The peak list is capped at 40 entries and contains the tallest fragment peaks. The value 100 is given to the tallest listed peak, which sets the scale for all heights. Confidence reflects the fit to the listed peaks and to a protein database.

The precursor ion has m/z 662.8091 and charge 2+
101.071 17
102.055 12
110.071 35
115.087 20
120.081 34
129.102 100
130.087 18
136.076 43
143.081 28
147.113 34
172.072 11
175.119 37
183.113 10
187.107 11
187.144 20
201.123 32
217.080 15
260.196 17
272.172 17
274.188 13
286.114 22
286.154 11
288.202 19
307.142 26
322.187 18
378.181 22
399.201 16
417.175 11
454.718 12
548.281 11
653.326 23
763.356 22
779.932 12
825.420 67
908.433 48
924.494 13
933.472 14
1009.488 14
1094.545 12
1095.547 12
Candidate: AAGDTPGDYTDLK picked at isotope +1 (prob. 90%)
Molecular formula: C56H86N14O23
Theoretical neutral mass: 1322.5990 Da
Bond coverage: 5 of 12
Precursor neutral mass: 1323.604 Da (M+1 peak)
Residues the ladder does not order: G3-D4, P6-D11
Identified fragments:
| m/z | ion |
|---|---|
| 147.113 | y1 |
| 260.196 | y2 |
| 908.433 | y8 |
| 454.718 | y8 2+ |
| 1009.488 | y9 |
| 143.081 | b2 |
| 129.102 | y1-H2O |
| 130.087 | y1-NH3 |
| 115.087 | a2 |
| 136.076 | imm. Y |

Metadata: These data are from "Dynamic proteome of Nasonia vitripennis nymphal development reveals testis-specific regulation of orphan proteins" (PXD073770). This one is from Nasonia vitripennis. The digest was prepared with trypsin. Acquired on Q Exactive HF.